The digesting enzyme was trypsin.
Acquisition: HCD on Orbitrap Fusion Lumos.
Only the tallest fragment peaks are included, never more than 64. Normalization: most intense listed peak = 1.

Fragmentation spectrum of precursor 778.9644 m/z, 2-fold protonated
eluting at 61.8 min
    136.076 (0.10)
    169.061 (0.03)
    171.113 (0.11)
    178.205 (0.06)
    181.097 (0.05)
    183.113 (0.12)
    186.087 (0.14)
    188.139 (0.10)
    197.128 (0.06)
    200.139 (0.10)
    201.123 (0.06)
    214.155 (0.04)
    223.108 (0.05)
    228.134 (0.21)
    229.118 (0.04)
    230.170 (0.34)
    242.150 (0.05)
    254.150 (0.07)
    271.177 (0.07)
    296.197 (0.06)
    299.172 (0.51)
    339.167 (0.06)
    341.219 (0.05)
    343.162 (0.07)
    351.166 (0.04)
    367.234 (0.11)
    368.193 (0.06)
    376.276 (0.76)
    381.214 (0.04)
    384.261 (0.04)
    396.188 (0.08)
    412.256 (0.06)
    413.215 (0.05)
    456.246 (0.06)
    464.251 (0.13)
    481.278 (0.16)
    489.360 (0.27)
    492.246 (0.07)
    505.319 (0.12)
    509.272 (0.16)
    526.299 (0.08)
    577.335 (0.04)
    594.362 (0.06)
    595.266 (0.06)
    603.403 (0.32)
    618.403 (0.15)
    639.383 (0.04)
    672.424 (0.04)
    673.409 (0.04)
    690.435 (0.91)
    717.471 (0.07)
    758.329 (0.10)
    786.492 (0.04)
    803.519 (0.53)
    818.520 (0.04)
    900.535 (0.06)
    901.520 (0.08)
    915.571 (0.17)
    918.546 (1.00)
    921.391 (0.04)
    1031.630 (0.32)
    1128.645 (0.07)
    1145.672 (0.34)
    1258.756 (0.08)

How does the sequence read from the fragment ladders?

A neutral mass of 1555.914 Da follows from the precursor at m/z 778.9644 with charge 2+.

y series read C-terminus first; origin at water plus a proton (19.018):
y1 376.276: +357.258 = K(+229.16)
y2 489.360: +113.084 = L/I
y3 603.403: +114.043 = N
y4 690.435: +87.032 = S
y5 803.519: +113.084 = L/I
y6 918.546: +115.027 = D
y7 1031.630: +113.084 = L/I
y8 1145.672: +114.042 = N
y9 1258.756: +113.084 = L/I
MH+ exceeds the last y ion by 298.17, corresponding to a gap, left open

The b-ion series, read from the N-terminus, with a start of 1.007 (one proton):
b2 171.113: +170.106 = possibly A + V, or G + L/I
b3 299.172: +128.059 = Q
b4 412.256: +113.084 = L/I
b5 526.299: +114.043 = N
b6 639.383: +113.084 = L/I

Putting the steps together: <170.106>QLNLDLSNLK[TMT6plex]. This is not a full sequence. Mass does not tell L from I, so L stands for either.

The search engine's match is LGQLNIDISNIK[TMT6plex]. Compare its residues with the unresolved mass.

Gap 170.106 -> LG (170.106)
The peptide's calculated mass is 1555.914 Da.

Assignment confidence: 99%
Assigned peaks:
ion	m/z
b2	171.113
IS-18 internal	183.113
GQ internal	186.087
LN-28 internal	200.139
IS internal	201.123
QL-28 internal	214.155
LN internal	228.134
ID internal	229.118
whole tag	230.170
QL internal	242.150
a3	271.177
b3	299.172
LNI internal	341.219
NID internal	343.162
y1	376.276
a4	384.261
b4	412.256
GQLN internal	413.215
LNID internal	456.246
y2	489.360
b5-17	509.272
b5	526.299
y3	603.403
b6	639.383
y4-18	672.424
y4-17	673.409
y4	690.435
y5-17	786.492
y5	803.519
y6-18	900.535
y6-17	901.520
y6	918.546
y7	1031.630
y8-17	1128.645
y8	1145.672
y9	1258.756